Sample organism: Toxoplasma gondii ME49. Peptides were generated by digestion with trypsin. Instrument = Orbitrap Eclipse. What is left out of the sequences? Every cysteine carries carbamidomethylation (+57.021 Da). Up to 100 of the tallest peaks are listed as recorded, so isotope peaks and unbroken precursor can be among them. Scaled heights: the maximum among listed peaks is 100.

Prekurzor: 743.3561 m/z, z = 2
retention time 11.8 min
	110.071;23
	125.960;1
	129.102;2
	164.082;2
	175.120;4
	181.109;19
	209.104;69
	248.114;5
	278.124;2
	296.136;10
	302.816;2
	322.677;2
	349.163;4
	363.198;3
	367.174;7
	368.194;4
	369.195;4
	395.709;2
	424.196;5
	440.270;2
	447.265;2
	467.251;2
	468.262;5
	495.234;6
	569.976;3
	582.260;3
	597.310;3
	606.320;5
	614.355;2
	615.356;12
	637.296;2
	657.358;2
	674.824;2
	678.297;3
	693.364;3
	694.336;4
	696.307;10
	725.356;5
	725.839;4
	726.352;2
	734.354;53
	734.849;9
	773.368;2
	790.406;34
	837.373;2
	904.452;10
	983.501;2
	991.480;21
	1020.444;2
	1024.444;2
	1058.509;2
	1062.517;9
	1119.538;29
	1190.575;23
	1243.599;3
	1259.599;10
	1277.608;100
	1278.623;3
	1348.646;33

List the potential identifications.
HASAGASNPSGSVSTR
Probability correct: 0.99
Runners-up: nothing close

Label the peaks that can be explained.
- imm. H, 110.07
- y1+, 175.12
- a2+, 181.11
- b2+, 209.10
- b3-H2O+, 278.12
- b3+, 296.14
- b4-H2O+, 349.16
- y3+, 363.20
- b4+, 367.17
- y8++, 395.71
- b5+, 424.20
- b6+, 495.23
- b7+, 582.26
- y6+, 606.32
- y15++, 674.82
- b8-H2O+, 678.30
- b8+, 696.31
- precursor-H2O++, 734.35
- precursor-H2O++ M+1, 734.85
- y8+, 790.41
- y9+, 904.45
- y10+, 991.48
- b12+, 1024.44
- y11+, 1062.52
- y12+, 1119.54
- y13+, 1190.58
- y14-H2O+, 1259.60
- y14+, 1277.61
- y15+, 1348.65

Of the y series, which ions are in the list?
y1, y3, y6, y8, y9, y10, y11, y12, y13, y14 and y15.

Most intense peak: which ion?
At m/z 1277.608 the ion is y14+, which denotes the last 14 residues (SAGASNPSGSVSTR), charge 1+.

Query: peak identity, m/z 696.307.
The ion b8+ gives the peak at m/z 696.307; it corresponds to the first 8 residues (HASAGASN), charge 1+.

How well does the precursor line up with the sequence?
m/z (calc) = 743.3557; error = +0.6 ppm.